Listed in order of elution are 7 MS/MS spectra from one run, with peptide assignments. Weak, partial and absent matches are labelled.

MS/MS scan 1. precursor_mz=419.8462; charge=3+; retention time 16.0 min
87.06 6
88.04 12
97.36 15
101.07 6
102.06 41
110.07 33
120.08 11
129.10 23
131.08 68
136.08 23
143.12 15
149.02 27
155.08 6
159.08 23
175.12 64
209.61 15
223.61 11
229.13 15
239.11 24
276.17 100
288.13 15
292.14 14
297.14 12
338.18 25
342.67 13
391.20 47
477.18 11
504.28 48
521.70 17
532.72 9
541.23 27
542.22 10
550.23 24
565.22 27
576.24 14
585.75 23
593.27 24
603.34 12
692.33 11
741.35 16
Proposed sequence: none found
Neutral mass: 1256.517 Da

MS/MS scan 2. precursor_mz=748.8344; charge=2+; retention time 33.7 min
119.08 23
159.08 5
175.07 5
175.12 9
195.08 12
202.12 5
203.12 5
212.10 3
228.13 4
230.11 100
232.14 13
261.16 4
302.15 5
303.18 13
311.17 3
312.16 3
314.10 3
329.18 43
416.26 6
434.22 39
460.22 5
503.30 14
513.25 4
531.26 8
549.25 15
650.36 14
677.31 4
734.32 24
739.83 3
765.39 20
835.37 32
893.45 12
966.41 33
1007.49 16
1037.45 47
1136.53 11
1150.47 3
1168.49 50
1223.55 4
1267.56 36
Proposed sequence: TQVMAMTGQN(deam)GAMR
Estimated probability: 0.99
Lower-ranked matches: none found
Mass error: -2.6 ppm | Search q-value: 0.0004 | From protein: YjbF family lipoprotein (Pden_4135, A1B9K5) | Neutral mass: 1495.654 Da
Identified fragments: y1 = 175.12; y4 = 434.22; y5 = 549.25; y6 = 677.31; y7 = 734.32; y8 = 835.37; y9 = 966.41; y10 = 1037.45; y11 = 1168.49; y12 = 1267.56; b2 = 230.11; b3 = 329.18; b4 = 460.22; b5 = 531.26; y11-H2O = 1150.47; b2-H2O = 212.10; b3-H2O = 311.17; b3-NH3 = 312.16; b5-H2O = 513.25; a2 = 202.12; precursor-H2O++ = 739.83; int(TG) = 159.08; int(QV) = 228.13; int(VMA) = 302.15

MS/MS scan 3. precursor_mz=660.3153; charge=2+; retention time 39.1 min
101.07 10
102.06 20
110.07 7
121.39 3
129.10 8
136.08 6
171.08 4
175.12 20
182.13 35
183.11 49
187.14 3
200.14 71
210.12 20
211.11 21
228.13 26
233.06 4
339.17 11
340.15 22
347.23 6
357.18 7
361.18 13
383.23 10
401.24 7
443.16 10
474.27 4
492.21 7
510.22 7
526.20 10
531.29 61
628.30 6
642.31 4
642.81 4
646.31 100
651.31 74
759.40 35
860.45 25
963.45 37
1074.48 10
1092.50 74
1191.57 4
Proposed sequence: QVECTIN[+0.9840]GLGER
Estimated probability: 0.90
Lower-ranked matches: none found
From protein: 2-isopropylmalate synthase (leuA, A1B9A2) | Neutral mass: 1318.616 Da
Identified fragments: y1 = 175.12; y3 = 361.18; y4 = 474.27; y5 = 531.29; y6 = 646.31; y7 = 759.40; y8 = 860.45; y9 = 963.45; y10 = 1092.50; y11 = 1191.57; b2 = 228.13; b3 = 357.18; y6-H2O = 628.30; y10-H2O = 1074.48; b2-H2O = 210.12; b2-NH3 = 211.11; b3-H2O = 339.17; b3-NH3 = 340.15; b4-NH3 = 443.16; a1 = 101.07; a2 = 200.14; precursor-H2O++ = 651.31; int(EC) = 233.06; Imm-E = 102.06

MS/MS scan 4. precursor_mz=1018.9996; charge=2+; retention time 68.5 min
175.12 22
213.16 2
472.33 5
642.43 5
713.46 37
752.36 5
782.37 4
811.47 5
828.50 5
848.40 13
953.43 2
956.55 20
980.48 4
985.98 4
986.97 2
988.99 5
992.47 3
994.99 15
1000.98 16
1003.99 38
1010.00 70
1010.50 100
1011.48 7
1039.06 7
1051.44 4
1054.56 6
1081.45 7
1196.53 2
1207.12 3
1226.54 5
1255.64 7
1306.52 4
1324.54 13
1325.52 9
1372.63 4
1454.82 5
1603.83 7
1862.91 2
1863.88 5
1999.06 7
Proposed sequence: VLEGLSGANSDQDAGIAIIR with a calcium ion in place of two protons (+37.947 Da) (unlocalised)
Estimated probability: 0.40
Lower-ranked matches: other, 0.60
Neutral mass: 2035.985 Da
Identified fragments: y1 = 175.12; y4 = 472.33; y6 = 642.43; y7 = 713.46; y8 = 828.50; y9 = 956.55; b2 = 213.16; b11 = 1081.45; b13 = 1324.54; y8-NH3 = 811.47; y10-NH3 = 1054.56; y12-NH3 = 1255.64; b13-H2O = 1306.52; precursor-H2O++ = 1010.00; precursor-NH3++ = 1010.50

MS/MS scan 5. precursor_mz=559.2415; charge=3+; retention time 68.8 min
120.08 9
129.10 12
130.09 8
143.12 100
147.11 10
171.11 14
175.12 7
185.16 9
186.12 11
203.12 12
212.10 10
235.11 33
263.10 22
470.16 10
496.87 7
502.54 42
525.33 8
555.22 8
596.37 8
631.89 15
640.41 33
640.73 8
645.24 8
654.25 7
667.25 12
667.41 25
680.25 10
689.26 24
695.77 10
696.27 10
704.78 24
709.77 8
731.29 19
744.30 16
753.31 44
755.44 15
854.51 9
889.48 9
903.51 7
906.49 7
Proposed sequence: GLPTENVMNDWYAK + a calcium ion in place of two protons (+37.947 Da) (site open)
Estimated probability: 0.40
Lower-ranked matches: other, 0.60
Neutral mass: 1674.703 Da
Identified fragments: y1 = 147.11; y10++ = 654.25; y11++ = 704.78; y12++ = 753.31; y12+++ = 502.54; b2 = 171.11; y1-H2O = 129.10; y1-NH3 = 130.09; y11-H2O++ = 695.77; y11-NH3++ = 696.27; y12-H2O++ = 744.30; a2 = 143.12

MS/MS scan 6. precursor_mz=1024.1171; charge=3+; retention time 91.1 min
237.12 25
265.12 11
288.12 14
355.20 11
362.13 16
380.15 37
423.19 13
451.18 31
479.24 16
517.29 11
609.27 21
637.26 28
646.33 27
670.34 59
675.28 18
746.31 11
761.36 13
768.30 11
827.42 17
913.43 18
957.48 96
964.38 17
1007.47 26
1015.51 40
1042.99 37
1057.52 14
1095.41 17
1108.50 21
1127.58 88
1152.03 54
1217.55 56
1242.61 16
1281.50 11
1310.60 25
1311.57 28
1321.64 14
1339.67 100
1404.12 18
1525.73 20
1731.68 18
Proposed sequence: YTDAWMSMAGMGDKGEPN(deam)GLPVDEWGVR
Estimated probability: 0.99
Lower-ranked matches: none found
Mass error: -0.4 ppm | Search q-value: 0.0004 | From protein: Carbohydrate ABC transporter substrate-binding protein, CUT1 family (Pden_4387, A1BAA7) | Neutral mass: 3069.329 Da
Identified fragments: y4 = 517.29; y5 = 646.33; y6 = 761.36; y8 = 957.48; y8++ = 479.24; y10 = 1127.58; y11 = 1242.61; y12 = 1339.67; y12++ = 670.34; y14 = 1525.73; y15++ = 827.42; y17++ = 913.43; y19++ = 1007.47; y20++ = 1042.99; y21++ = 1108.50; y22++ = 1152.03; y23++ = 1217.55; y24++ = 1310.60; b2 = 265.12; b3 = 380.15; b4 = 451.18; b5 = 637.26; b6 = 768.30; b16 = 1731.68; y12-H2O = 1321.64; b3-H2O = 362.13; a2 = 237.12; a4 = 423.19; a5 = 609.27; int(TDA) = 288.12

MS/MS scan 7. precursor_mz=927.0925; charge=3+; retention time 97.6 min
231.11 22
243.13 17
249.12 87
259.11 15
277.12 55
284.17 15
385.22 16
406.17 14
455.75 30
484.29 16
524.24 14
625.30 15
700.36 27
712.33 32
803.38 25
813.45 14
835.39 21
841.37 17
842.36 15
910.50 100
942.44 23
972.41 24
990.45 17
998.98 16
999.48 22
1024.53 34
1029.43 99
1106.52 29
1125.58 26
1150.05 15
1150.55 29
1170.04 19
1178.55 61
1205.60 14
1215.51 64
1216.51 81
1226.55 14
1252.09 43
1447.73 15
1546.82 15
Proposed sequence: EFFGSSQLSQFMDQTNPLSEVTHK with a sodium ion in place of a proton (+21.982 Da) (unlocalised)
Estimated probability: 0.90
Lower-ranked matches: none found
From protein: DNA-directed RNA polymerase subunit beta (rpoB, A0A533I081) | Neutral mass: 2778.256 Da
Identified fragments: y2 = 284.17; y3 = 385.22; y4 = 484.29; y6 = 700.36; y7 = 813.45; y8 = 910.50; y8++ = 455.75; y9 = 1024.53; y10 = 1125.58; y16++ = 942.44; y17++ = 998.98; y19++ = 1106.52; y20++ = 1150.05; y21++ = 1178.55; y22++ = 1252.09; b2 = 277.12; y17-NH3++ = 990.45; y21-NH3++ = 1170.04; b2-H2O = 259.11; b3-H2O = 406.17; a2 = 249.12; y17++ isotope = 999.48; y20++ isotope = 1150.55

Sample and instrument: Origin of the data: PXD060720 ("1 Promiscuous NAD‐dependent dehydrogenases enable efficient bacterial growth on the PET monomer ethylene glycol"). Sample origin: Paracoccus denitrificans SD1. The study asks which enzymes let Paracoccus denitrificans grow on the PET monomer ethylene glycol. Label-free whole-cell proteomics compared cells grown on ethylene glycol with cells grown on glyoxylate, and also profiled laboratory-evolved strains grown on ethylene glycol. Digest: trypsin. Precursors were fragmented using HCD; instrument: Orbitrap Exploris 480.